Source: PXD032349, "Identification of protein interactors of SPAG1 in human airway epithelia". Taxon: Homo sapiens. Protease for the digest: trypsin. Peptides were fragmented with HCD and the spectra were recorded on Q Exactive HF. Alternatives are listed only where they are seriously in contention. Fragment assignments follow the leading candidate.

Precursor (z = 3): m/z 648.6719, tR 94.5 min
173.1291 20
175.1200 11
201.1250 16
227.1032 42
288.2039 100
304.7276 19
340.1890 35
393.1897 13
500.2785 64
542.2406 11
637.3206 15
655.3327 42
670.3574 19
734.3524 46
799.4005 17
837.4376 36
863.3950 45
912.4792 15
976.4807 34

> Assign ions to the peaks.
175.12 → y1
288.20 → y2
734.35 → y6
863.40 → y7
976.48 → y8
201.13 → b2
655.33 → b6
670.36 → y6-CH4SO
799.40 → y7-CH4SO
912.48 → y8-CH4SO
637.32 → b6-H2O
837.44 → b8-H2O
173.13 → a2
227.10 → internal PE
340.19 → internal PEI

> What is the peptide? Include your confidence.
LSDPEILSILESM(+15.99)PDLR 99%

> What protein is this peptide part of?
Dynein axonemal assembly factor 1 (DNAAF1, Q8NEP3), residues 232 to 248.

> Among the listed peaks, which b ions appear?
b2 and b6.

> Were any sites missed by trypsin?
No site was missed.